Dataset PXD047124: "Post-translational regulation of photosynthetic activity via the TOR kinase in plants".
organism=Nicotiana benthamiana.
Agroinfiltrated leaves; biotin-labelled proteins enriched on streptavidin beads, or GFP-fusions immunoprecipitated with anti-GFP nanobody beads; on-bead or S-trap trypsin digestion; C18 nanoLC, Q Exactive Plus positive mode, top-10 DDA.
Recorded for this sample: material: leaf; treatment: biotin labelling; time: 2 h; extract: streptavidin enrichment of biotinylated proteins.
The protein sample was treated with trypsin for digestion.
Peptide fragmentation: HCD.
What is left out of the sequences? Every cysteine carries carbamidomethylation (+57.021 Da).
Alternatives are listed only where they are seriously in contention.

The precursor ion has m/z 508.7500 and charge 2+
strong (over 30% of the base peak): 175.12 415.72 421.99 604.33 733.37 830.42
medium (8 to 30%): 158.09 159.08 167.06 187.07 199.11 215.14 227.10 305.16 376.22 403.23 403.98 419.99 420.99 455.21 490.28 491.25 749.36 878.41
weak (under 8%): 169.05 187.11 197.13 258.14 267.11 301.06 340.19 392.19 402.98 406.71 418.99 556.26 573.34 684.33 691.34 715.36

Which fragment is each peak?
376.22 y3 +TQK | 604.33 y5 +ID | 733.37 y6 +E | 830.42 y7 +P | 415.72 y7++ | 187.07 b2 +GE | 258.14 y2-NH3 | 715.36 y6-H2O | 406.71 y7-H2O++ | 159.08 a2 | 199.11 internal EP-CO | 227.10 internal EP | 340.19 internal PEI | 455.21 internal PEID | 556.26 internal PEIDT

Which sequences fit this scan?
  GEPEIDTQK 99%

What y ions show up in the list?
y3, y5, y6 and y7.

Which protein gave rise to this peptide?
Protein BOBBER 1-like (LOC104210799, A0A1U7V755, Nicotiana sylvestris), residues 230 to 238; number of other genes with the same peptide: 1.

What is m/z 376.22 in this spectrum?
m/z 376.22 is labelled y3, which refers to the last 3 residues (TQK), charge 1+.

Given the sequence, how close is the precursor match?
Calculated m/z 508.7484 implies an error of +3.2 ppm.